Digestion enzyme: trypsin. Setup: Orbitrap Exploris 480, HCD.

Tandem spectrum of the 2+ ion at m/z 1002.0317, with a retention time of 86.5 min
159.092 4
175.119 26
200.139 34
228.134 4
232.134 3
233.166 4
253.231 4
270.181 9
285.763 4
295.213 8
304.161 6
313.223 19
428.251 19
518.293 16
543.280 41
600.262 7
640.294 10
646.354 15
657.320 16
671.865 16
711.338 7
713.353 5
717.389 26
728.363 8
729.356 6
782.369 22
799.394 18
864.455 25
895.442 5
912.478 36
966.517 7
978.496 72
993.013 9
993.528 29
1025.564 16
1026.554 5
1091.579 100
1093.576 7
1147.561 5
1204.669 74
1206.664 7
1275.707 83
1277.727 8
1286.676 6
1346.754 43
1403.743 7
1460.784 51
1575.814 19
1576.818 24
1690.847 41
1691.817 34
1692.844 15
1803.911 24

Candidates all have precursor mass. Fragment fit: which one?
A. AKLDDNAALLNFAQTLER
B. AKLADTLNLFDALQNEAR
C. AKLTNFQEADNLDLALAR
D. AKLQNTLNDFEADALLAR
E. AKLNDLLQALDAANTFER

It is A, AKLDDNAALLNFAQTLER. Matched b and y ions per candidate: 26 for A, 7 for B, 6 for C, 6 for D and 8 for E.

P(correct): 99%
Explained peaks:
- y1, 175.119
- b2, 200.139
- internal LN, 228.134
- b3-H2O, 295.213
- y2, 304.161
- b3, 313.223
- b4, 428.251
- y4, 518.293
- b5, 543.280
- b6-NH3, 640.294
- y5, 646.354
- b6, 657.320
- b7-NH3, 711.338
- y6, 717.389
- b7, 728.363
- b8-NH3, 782.369
- b8, 799.394
- y7, 864.455
- b9, 912.478
- y17++, 966.517
- y8, 978.496
- parent-NH3++, 993.528
- b10, 1025.564
- y9, 1091.579
- y10, 1204.669
- y11, 1275.707
- b12, 1286.676
- y12, 1346.754
- y13, 1460.784
- y14, 1575.814
- y14 13C, 1576.818
- y15, 1690.847
- y16, 1803.911